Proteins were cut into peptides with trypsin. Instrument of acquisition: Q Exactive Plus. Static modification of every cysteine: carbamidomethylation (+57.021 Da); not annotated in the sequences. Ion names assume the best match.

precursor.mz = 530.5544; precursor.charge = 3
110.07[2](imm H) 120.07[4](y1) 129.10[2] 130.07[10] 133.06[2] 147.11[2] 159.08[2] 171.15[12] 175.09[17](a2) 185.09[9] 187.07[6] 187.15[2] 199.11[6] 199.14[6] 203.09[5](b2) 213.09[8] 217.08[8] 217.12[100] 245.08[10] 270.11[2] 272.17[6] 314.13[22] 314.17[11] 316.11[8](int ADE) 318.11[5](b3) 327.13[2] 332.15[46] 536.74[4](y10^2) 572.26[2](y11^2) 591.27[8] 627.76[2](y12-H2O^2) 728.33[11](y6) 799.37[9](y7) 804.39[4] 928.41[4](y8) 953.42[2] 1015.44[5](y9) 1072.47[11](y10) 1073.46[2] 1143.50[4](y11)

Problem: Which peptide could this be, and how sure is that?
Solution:
1) MADEAGSEAHREGET: secure, 99%

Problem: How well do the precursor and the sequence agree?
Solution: Theoretical m/z 530.5547; mass error -0.6 ppm.

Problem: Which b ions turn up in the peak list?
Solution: b2 and b3.

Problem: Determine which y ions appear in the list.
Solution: y1, y6, y7, y8, y9, y10 and y11.

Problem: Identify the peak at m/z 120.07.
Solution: The signal at m/z 120.07 corresponds to y1, namely the last residue (T), charge 1+.